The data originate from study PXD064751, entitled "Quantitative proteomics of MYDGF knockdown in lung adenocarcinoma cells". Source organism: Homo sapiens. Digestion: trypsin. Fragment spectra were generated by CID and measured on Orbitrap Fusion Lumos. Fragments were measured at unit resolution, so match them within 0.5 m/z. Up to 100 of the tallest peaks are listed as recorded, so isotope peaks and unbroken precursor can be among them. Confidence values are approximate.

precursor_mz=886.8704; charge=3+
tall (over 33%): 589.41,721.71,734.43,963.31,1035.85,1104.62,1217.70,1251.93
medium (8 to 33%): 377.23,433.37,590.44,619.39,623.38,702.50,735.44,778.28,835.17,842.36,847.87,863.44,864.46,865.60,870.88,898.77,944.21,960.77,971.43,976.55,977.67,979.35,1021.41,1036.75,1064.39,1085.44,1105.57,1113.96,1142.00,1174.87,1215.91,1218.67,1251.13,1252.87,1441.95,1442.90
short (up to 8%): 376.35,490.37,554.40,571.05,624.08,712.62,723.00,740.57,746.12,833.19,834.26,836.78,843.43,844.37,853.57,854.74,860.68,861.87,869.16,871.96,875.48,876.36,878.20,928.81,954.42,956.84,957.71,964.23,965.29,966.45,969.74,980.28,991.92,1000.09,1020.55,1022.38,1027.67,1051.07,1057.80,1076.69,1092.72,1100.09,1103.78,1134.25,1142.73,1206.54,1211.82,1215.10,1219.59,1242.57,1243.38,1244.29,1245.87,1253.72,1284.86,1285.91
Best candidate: [TMT6plex]-FIEDELQIPVK[TMT6plex]WIGVGK[TMT6plex]
Estimated confidence: 99%
Alternatives: none found
Modifications: a TMT 6/10/11-plex tag on the N-terminus, a TMT 6/10/11-plex tag on K11 and a TMT 6/10/11-plex tag on K17 | Formula: C118[13C]12H207N24[15N]3O31 | Monoisotopic mass: 2657.5765 Da | Mass error: +4.8 ppm | Explained intensity: 59% | Backbone bonds with an ion: 14 of 16 | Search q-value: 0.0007 | Source protein: Adenylosuccinate synthetase isozyme 2 (ADSS2, P30520) | Location: 431-447 | Organism: Homo sapiens | Observed mass: 2657.589 Da
Ion assignments: 376.35 = y1, 377.23 = b1, 433.37 = y2, 490.37 = b2, 589.41 = y4, 590.44 = y4 M+1, 619.39 = b3, 623.38 = y7++, 702.50 = y5, 721.71 = y9++, 734.43 = b4, 735.44 = b4 M+1, 778.28 = y10++, 842.36 = y11++, 863.44 = b5, 864.46 = b5 M+1, 898.77 = y12++, 963.31 = y13++, 976.55 = b6, 977.67 = b6 M+1, 979.35 = b12++, 1035.85 = b13++, 1064.39 = b14++, 1085.44 = y15++, 1104.62 = b7, 1105.57 = b7 M+1, 1113.96 = b15++, 1142.00 = y16++ or b16++, 1217.70 = b8, 1218.67 = b8 M+1, 1245.87 = y7, 1441.95 = y9, 1442.90 = y9 M+1